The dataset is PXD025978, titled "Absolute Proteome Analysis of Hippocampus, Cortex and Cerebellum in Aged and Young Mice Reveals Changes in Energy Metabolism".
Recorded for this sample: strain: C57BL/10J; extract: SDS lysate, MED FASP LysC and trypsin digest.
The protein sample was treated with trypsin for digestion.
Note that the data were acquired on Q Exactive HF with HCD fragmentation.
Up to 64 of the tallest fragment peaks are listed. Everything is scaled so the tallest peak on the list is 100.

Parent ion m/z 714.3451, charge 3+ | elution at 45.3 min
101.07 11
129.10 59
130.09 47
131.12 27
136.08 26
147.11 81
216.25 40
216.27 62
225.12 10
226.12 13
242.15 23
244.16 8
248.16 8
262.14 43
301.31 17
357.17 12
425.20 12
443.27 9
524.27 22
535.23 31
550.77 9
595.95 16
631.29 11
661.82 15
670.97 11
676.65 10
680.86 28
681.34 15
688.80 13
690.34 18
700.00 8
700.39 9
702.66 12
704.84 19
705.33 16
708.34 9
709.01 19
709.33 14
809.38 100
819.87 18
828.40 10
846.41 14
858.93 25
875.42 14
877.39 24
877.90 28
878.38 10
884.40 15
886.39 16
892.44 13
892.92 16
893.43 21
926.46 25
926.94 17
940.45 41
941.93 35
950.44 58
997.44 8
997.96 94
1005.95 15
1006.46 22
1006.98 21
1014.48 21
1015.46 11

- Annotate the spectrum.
  147.11 [y1+], 262.14 [y2+], 425.20 [y3+], 524.27 [y4+], 828.40 [y13++], 892.92 [y14++], 950.44 [y15++], 1014.48 [y16++], 676.65 [y16+++], 242.15 [b2+], 357.17 [b3+], 809.38 [b13++], 858.93 [b14++], 940.45 [b15++], 997.96 [b16++], 129.10 [y1-H2O+], 130.09 [y1-NH3+], 681.34 [y11-H2O++], 884.40 [y14-NH3++], 941.93 [y15-NH3++], 1005.95 [y16-NH3++], 225.12 [b2-NH3+], 1015.46 [b8-NH3+], 708.34 [p-H2O+++], 101.07 [immonium Q], 136.08 [immonium Y]

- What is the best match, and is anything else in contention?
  {"LQDEFENRTRNVDVYDK": "99%"}